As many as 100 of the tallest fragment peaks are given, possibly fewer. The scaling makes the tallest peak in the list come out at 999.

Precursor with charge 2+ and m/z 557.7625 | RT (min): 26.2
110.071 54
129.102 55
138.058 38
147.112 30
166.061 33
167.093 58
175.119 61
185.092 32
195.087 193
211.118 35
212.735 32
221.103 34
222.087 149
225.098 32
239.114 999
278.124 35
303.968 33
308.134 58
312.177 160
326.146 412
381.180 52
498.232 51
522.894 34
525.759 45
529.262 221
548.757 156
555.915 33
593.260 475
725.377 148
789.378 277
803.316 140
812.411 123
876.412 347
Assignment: THSPVPDM[Oxidation]SK
Confidence: confident
Formula: C46H75N13O17S | Theoretical neutral mass: 1113.5125 Da | Precursor error: -1.8 ppm | Intensity explained: 74% | Backbone bonds with an ion: 5 of 9 | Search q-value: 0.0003 | Protein's organism: Mus musculus | Neutral mass: 1113.510 Da
Peak identities:
| m/z | ion |
|---|---|
| 239.114 | b(2)+ |
| 593.260 | y(5)+ |
| 326.146 | b(3)+ |
| 876.412 | y(8)+ |
| 789.378 | y(7)+ |
| 529.262 | y(5)-CH4SO+ |
| 548.757 | precursor-H2O++ |
| 812.411 | y(8)-CH4SO+ |
| 308.134 | b(3)-H2O+ |
| 129.102 | y(1)-H2O+ |
| 110.071 | Imm-H |
| 381.180 | y(3)+ |
| 498.232 | y(9)-H2O++ |
| 211.118 | a(2)+ |
| 221.103 | b(2)-H2O+ |
| 225.098 | internal-HS |
| 185.092 | internal-SP |
| 147.112 | y(1)+ |

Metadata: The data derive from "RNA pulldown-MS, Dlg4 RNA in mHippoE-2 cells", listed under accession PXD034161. Sampled organism(s): Mus musculus. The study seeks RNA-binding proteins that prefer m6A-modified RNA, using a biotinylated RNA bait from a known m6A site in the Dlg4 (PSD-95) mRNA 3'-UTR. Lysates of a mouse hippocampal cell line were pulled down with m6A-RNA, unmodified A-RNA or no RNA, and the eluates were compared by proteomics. Conditions of this sample: strain: mHippoE-2; material: hippocampal cell line lysate; extract: RNA pulldown, streptavidin-agarose, biotin elution. The protein sample was treated with trypsin for digestion. The instrument used was Q Exactive HF.